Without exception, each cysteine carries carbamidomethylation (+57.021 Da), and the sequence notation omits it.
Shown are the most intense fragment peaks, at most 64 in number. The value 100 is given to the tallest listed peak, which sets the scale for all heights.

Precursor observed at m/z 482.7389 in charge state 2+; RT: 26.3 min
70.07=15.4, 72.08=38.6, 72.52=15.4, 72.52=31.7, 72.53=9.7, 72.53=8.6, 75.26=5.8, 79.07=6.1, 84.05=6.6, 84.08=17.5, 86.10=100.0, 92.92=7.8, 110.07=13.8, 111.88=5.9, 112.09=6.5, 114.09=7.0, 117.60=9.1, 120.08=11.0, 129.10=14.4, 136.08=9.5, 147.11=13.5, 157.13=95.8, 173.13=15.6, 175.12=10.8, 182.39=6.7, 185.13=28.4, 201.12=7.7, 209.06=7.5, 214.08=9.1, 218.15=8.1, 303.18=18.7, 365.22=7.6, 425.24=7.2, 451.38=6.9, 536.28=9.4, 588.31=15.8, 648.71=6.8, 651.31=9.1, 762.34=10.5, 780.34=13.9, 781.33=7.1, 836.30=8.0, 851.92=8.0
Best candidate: ALEDGNFAK
Estimated probability: 0.99
Competing matches: none close
Molecular formula: C42H65N11O15
Theoretical neutral mass: 963.4662 Da
Share of listed intensity explained: 53%
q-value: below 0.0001
From protein: Cytoskeleton protein RodZ-like C-terminal domain-containing protein (NITMOv2_3687, A0A0K2GGV8)
Residues: 35-43
Species: Nitrospira moscoviensis
Observed mass: 963.463 Da
Residues whose order the peaks leave open: A1-L2, G5-N6
Peak identities:
70.07=15.4 [unknown], 72.08=38.6 [unknown], 72.52=15.4 [unknown], 72.52=31.7 [unknown], 72.53=9.7 [unknown], 72.53=8.6 [unknown], 75.26=5.8 [unknown], 79.07=6.1 [unknown], 84.05=6.6 [E-H2O immonium], 84.08=17.5 [K-NH3 immonium], 86.10=100.0 [L/I immonium], 92.92=7.8 [unknown], 110.07=13.8 [unknown], 111.88=5.9 [unknown], 112.09=6.5 [unknown], 114.09=7.0 [unknown], 117.60=9.1 [unknown], 120.08=11.0 [F immonium], 129.10=14.4 [y1-H2O], 136.08=9.5 [unknown], 147.11=13.5 [y1], 157.13=95.8 [a2], 173.13=15.6 [unknown], 175.12=10.8 [unknown], 182.39=6.7 [unknown], 185.13=28.4 [b2], 201.12=7.7 [y2-NH3], 209.06=7.5 [unknown], 214.08=9.1 [unknown], 218.15=8.1 [y2], 303.18=18.7 [unknown], 365.22=7.6 [y3], 425.24=7.2 [unknown], 451.38=6.9 [unknown], 536.28=9.4 [y5], 588.31=15.8 [unknown], 648.71=6.8 [unknown], 651.31=9.1 [y6], 762.34=10.5 [y7-H2O], 780.34=13.9 [y7], 781.33=7.1 [unknown], 836.30=8.0 [unknown], 851.92=8.0 [unknown]

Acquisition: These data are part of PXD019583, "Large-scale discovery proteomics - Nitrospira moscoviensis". The sample material stems from Nitrospira moscoviensis. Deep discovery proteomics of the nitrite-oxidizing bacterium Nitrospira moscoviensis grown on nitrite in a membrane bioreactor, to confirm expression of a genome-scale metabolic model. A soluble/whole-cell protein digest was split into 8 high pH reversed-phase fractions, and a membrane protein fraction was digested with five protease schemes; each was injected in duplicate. Recorded for this sample: run type: fraction series; strain: M-1; genome: NZ_CP011801.1; material: cells; medium: NOB mineral salts medium with nitrite; setting: membrane bioreactor, steady state; extract: soluble protein fraction, high pH reversed-phase fractionated; fraction: high pH fraction 8. Enzymatic digestion was performed using trypsin. These spectra were measured on Q Exactive.